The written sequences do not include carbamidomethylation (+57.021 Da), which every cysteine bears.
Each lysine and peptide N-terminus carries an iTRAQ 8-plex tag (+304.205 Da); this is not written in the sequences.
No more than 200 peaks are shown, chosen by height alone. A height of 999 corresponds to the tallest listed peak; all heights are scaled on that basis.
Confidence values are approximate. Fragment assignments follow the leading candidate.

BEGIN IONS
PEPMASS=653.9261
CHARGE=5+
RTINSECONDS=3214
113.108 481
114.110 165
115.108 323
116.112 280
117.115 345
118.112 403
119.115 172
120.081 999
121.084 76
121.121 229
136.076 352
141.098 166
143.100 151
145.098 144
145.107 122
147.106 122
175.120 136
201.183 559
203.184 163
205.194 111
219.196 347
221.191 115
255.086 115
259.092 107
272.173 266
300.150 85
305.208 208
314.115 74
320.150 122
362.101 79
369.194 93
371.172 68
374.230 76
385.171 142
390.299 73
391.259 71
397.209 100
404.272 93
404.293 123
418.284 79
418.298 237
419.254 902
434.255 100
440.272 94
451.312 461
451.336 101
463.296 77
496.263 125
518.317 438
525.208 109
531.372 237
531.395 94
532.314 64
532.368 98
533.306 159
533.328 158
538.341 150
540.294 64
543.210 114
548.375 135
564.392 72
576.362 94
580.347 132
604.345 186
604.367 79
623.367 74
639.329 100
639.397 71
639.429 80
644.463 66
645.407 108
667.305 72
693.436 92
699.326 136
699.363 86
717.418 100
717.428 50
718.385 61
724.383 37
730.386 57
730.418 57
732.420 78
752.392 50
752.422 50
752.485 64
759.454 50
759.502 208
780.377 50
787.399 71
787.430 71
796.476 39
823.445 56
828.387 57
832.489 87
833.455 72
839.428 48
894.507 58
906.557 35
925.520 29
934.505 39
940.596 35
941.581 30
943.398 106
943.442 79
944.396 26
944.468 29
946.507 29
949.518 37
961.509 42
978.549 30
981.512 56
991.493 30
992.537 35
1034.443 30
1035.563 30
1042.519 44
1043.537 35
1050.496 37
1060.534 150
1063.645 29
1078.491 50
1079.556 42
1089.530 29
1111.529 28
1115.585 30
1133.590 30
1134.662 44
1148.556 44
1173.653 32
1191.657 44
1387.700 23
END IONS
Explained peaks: {"419.25": "b1", "113.11": "tag reporter", "451.31": "y1", "518.32": "b2", "118.11": "tag reporter", "117.12": "tag reporter", "115.11": "tag reporter", "116.11": "tag reporter", "121.12": "tag reporter", "119.12": "tag reporter", "114.11": "tag reporter", "538.34": "y2", "1060.53": "b8-H2O", "385.17": "internal-TEGP", "397.21": "internal-GPEL", "362.10": "internal-MDD", "639.40": "y3", "787.43": "b5", "391.26": "a1", "752.49": "y4", "730.42": "b4", "934.51": "b6"}
Sequence: NVPN(deam)GFGSIFAMDDVMTEGPELTSK - 85%; or anything else - 15%
PTMs: deamidation on N4
Theoretical neutral mass: 3264.6144 Da
Explained intensity: 32%
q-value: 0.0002
Neutral mass: 3264.594 Da
Order taken from the database: P3-N4, G7-E21

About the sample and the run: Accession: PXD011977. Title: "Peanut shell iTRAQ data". This sample is of Arachis hypogaea origin. Sample details: run type: fraction series; material: shell; extract: high-pH reversed-phase peptide fraction; itraq channels: mixed treatment conditions. Protein cleavage by trypsin. Spectrometer: TripleTOF 5600.